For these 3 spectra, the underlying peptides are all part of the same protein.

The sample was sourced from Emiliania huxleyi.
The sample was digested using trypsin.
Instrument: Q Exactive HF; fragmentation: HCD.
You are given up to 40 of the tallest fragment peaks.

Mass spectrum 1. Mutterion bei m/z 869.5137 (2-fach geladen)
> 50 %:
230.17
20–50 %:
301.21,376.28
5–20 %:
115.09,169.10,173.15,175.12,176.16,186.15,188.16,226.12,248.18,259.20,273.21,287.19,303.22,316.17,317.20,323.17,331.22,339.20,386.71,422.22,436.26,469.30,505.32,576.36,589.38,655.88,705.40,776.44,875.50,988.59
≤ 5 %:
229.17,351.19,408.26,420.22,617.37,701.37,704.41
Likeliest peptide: [TMT6plex]-TPPPQLVAEAEK[TMT6plex], probability 99%
Peaks accounted for:
m/z 230.17: tag ion
m/z 376.28: y1
m/z 331.22: b1
m/z 303.22: a1
m/z 655.88: y10^2
m/z 776.44: y5
m/z 576.36: y3
m/z 505.32: y2
m/z 875.50: y6
m/z 339.20: int PQL
m/z 436.26: int PPQL
m/z 323.17: int PPQ
m/z 988.59: y7
m/z 705.40: y4
m/z 420.22: int PPPQ
m/z 704.41: y11^2

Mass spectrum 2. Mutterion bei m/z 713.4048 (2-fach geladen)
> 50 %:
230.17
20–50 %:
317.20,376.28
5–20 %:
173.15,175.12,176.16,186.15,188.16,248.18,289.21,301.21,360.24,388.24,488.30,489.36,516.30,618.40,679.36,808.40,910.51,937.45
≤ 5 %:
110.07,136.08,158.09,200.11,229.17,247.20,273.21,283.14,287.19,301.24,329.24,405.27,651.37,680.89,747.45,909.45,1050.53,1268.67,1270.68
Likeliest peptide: [TMT6plex]-SAQYEEIK[TMT6plex], probability 99%
Peaks accounted for:
m/z 230.17: tag ion
m/z 376.28: y1
m/z 317.20: b1
m/z 516.30: b3
m/z 489.36: y2
m/z 388.24: b2
m/z 937.45: b6
m/z 289.21: a1
m/z 360.24: a2
m/z 808.40: b5
m/z 618.40: y3
m/z 679.36: b4
m/z 488.30: a3
m/z 910.51: y5
m/z 651.37: a4
m/z 1050.53: b7
m/z 747.45: y4
m/z 136.08: imm(Y)
m/z 909.45: a6

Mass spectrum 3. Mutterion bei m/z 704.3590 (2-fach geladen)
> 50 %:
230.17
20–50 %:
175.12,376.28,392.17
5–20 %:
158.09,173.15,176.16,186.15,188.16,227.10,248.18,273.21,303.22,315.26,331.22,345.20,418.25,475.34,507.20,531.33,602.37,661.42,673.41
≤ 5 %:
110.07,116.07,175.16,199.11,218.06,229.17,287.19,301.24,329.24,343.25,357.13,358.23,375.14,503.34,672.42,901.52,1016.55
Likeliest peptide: [TMT6plex]-TSLAALDDGC[Carbamidomethyl]R, probability 99%
Peaks accounted for:
m/z 230.17: tag ion
m/z 392.17: y3
m/z 175.12: y1
m/z 418.25: b2
m/z 602.37: b4
m/z 507.20: y4
m/z 331.22: b1
m/z 531.33: b3
m/z 158.09: y1-NH3
m/z 673.41: b5
m/z 303.22: a1
m/z 503.34: a3
m/z 901.52: b7
m/z 375.14: y3-NH3
m/z 1016.55: b8

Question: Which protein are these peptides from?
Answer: Uncharacterized protein (EHUX00137_LOCUS37318, A0A6V2VIW6).

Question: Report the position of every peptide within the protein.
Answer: SAQYEEIK (129-136), TSLAALDDGCR (137-147), TPPPQLVAEAEK (152-163).

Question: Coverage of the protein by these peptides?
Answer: They cover 17% of the protein, 31 of its 180 residues.